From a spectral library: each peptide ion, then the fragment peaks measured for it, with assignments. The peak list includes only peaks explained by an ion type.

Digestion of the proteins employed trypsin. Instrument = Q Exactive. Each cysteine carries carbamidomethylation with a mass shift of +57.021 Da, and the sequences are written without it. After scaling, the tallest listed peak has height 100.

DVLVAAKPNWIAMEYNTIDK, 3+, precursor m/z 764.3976
* 159.092/26 (imm. W)
* 171.113/6 (VA internal)
* 185.165/21 (VL-CO internal)
* 187.108/94 (a(2))
* 200.140/19 (AK internal)
* 212.103/9 (PN internal)
* 213.161/13 (VL internal)
* 215.104/100 (b(2))
* 262.141/21 (y(2))
* 271.177/6 (AAK internal)
* 284.197/10 (LVA internal)
* 328.188/73 (b(3))
* 375.226/8 (y(3))
* 398.183/16 (PNW internal)
* 427.259/19 (b(4))
* 476.275/11 (y(4))
* 498.296/10 (b(5))
* 511.268/6 (PNWI internal)
* 526.281/6 (KPNW internal)
* 569.332/10 (b(6))
* 590.315/13 (y(5))
* 753.378/35 (y(6))
* 797.893/7 (y(13) 2+)
* 798.391/9 (y(13) 2+ iso1)
* 861.934/13 (y(14) 2+)
* 882.424/36 (y(7))
* 897.453/6 (y(15) 2+)
* 908.525/21 (b(9))
* 932.974/27 (y(16) 2+)
* 982.504/15 (y(17) 2+)
* 1013.461/38 (y(8))
* 1030.547/7 (y(18)-NH3 2+)
* 1039.042/9 (y(18) 2+)
* 1084.500/88 (y(9))
* 1094.608/21 (b(10))
* 1197.587/15 (y(10))
* 1383.658/6 (y(11))
* 1594.764/45 (y(13))
Confidence: confident, 99%